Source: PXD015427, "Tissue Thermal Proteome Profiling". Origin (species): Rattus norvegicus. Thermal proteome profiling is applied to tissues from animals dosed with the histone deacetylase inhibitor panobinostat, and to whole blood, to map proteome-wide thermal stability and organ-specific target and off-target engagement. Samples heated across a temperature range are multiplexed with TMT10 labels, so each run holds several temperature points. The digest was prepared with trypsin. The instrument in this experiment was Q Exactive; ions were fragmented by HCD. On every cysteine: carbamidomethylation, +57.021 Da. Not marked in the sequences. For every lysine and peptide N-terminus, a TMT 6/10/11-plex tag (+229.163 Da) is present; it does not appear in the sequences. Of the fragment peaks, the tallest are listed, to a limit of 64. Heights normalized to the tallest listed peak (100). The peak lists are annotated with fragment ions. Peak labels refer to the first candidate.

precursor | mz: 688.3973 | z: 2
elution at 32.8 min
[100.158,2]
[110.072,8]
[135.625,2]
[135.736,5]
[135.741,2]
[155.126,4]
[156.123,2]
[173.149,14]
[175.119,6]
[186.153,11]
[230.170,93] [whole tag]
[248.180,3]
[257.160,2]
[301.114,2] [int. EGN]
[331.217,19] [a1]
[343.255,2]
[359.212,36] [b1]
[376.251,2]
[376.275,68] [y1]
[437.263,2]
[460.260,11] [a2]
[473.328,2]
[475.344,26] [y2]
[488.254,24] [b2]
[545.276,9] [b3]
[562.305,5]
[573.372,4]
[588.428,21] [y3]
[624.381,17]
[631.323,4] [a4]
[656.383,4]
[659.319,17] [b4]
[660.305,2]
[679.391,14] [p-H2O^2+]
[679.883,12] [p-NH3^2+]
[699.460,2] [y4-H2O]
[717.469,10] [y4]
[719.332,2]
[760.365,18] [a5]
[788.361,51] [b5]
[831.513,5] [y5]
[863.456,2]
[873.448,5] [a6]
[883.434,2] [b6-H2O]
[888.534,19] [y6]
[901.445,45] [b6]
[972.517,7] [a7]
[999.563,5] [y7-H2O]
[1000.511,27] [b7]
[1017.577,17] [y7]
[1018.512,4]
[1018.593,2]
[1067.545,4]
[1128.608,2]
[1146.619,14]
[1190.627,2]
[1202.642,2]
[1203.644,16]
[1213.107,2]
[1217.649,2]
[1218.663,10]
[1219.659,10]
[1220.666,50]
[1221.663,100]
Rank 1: EEGNELVK 0.99
Theoretical neutral mass: 1374.7760 Da | Backbone bonds with an ion: 7 of 7 | Observed mass: 1374.780 Da